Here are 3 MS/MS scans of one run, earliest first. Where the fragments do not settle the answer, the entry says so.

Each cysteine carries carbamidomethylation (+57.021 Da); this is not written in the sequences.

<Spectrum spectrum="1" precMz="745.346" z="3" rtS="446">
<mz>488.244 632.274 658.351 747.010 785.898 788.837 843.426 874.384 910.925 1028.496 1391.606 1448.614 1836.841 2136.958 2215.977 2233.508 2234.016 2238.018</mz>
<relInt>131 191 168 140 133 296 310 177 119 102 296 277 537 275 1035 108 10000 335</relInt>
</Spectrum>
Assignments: 2234.016 -> p, 1836.841 -> y16, 843.426 -> y8, 1391.606 -> b12, 788.837 -> b14++, 1448.614 -> b13, 2136.958 -> y19, 632.274 -> b11++, 658.351 -> y6, 488.244 -> y4, 1028.496 -> y10
Top hit: PGQDHEREEQGQGQGLSPER (confidence 90%)
Monoisotopic mass: 2233.0108 Da
Protein: Protamine-2 (Prm2, P07978)

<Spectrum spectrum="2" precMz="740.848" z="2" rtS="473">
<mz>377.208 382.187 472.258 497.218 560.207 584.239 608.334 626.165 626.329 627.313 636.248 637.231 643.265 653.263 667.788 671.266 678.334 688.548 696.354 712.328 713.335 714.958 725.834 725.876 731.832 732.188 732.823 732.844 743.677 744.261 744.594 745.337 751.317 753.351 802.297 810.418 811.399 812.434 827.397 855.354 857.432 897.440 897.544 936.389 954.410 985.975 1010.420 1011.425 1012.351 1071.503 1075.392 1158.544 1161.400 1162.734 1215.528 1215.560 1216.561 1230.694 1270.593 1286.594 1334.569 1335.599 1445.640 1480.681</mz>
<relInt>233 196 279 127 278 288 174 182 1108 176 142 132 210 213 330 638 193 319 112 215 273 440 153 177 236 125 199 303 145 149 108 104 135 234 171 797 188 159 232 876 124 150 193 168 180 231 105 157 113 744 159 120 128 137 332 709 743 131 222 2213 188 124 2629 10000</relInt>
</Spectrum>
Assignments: 1480.681 -> p, 1286.594 -> y14, 626.329 -> y6, 855.354 -> b10, 810.418 -> y8, 1071.503 -> y11, 1216.561 -> y13 isotope, 1215.560 -> y13, 671.266 -> b8, 667.788 -> b15++, 584.239 -> b7, 472.258 -> y4, 731.832 -> p-H2O++, 712.328 -> y15++, 653.263 -> b8-H2O, 1334.569 -> b15, 897.440 -> y9, 497.218 -> b6, 1158.544 -> y12
Top hit: GHAGSSSSPSPGPPMK (confidence 99%)
Monoisotopic mass: 1479.6776 Da
Protein: Nuclear transition protein 2 (Tnp2, P11378)

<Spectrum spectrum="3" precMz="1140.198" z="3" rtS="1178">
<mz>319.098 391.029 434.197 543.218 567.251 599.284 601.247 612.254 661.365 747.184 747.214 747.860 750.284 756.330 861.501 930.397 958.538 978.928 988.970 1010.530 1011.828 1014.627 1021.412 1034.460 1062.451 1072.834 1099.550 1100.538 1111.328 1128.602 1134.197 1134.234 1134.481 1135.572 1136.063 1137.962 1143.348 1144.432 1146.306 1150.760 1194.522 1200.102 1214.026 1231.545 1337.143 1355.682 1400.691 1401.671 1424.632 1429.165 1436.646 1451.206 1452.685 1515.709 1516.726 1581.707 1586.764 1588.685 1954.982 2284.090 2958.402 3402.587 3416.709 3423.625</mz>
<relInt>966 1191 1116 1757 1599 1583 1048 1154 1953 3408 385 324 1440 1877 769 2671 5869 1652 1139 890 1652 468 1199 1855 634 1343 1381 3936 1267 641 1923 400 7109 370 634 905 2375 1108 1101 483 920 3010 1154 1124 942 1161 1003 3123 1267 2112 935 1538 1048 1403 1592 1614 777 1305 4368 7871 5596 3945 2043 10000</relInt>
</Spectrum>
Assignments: 1134.481 -> b11, 958.538 -> y8, 2958.402 -> y27, 1954.982 -> y18, 661.365 -> y5, 1134.197 -> p-H2O+++, 1451.206 -> y26++, 1099.550 -> y20++, 1021.412 -> b10, 601.247 -> b7-H2O, 1400.691 -> y25++, 861.501 -> y7, 1062.451 -> b21++
Top hit: SCAAAGTECLISGWGNTKSS[+27.9949]GSSYPSLLQCLK (confidence 10%) / SCAAAGTECLISGWGNTKS[+27.9949]SGSSYPSLLQCLK (confidence 10%) / SCAAAGTECLISGWGNT[+27.9949]KSSGSSYPSLLQCLK (confidence 10%) / SCAAAGTECLISGWGNTKSSGSS[+27.9949]YPSLLQCLK (confidence 5%)
The site of the modification is ambiguous.

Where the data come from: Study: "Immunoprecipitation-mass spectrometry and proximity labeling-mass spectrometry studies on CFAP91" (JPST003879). The analysed material came from Mus musculus. The study asks which proteins interact with or lie close to the radial spoke 3 protein CFAP91 in mouse testis and sperm. Testis lysates from wild-type mice and from Cfap91 knockout mice rescued with a CFAP91-BioID2-3xFLAG transgene were immunoprecipitated with anti-FLAG. Sperm from the same genotypes were biotin-labelled and streptavidin pull-downs were analysed by LC-MS/MS. Anti-FLAG immunoprecipitation of testis lysates, or biotin proximity labelling (250 µM biotin, 16 h) of cauda epididymal sperm followed by streptavidin pull-down; nanoLC C18 reversed-phase coupled to a timsTOF Pro, Mascot/SwissProt search, Scaffold quantification. Sample conditions: method: nanoLC-MS/MS, timsTOF Pro. Digestion protease: trypsin.